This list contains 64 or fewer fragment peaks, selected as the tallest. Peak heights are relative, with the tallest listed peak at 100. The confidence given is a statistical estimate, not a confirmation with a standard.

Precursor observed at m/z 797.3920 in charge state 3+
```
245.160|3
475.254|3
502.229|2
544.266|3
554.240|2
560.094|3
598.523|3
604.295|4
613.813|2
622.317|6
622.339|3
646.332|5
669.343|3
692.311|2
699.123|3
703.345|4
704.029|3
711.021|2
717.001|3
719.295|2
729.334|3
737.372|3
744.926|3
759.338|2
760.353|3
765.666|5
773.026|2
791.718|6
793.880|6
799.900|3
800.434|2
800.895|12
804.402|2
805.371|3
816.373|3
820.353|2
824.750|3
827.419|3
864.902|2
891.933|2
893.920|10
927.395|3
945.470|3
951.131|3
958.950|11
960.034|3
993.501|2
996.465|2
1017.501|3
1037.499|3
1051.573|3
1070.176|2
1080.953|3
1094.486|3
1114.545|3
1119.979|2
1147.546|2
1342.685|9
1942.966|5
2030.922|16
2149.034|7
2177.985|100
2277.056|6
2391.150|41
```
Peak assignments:
- 475.254: b4
- 544.266: y10^2+
- 604.295: b5
- 622.317: y11^2+
- 646.332: y5
- 703.345: y6
- 791.718: p-NH3^3+
- 793.880: b13^2+
- 800.895: y14^2+
- 804.402: y7
- 893.920: y15^2+
- 1147.546: b9
- 1342.685: y12
- 2030.922: y17
- 2177.985: y18
- 2277.056: y19
What it could be: {"LVFDEWEEVRDPATGDVAWR": 0.99}
Molecular formula: C108H156N28O34; Backbone bonds with an ion: 12 of 19; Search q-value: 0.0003; Protein match: WW domain-containing protein (CHLRE_09g408700v5, A0A2K3DFH5); Measured neutral mass: 2389.154 Da

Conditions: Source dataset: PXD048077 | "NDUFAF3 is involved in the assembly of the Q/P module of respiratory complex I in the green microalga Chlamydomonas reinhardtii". This one is from Chlamydomonas reinhardtii. Digestion protease: trypsin. The experiment used Q Exactive as its mass spectrometer.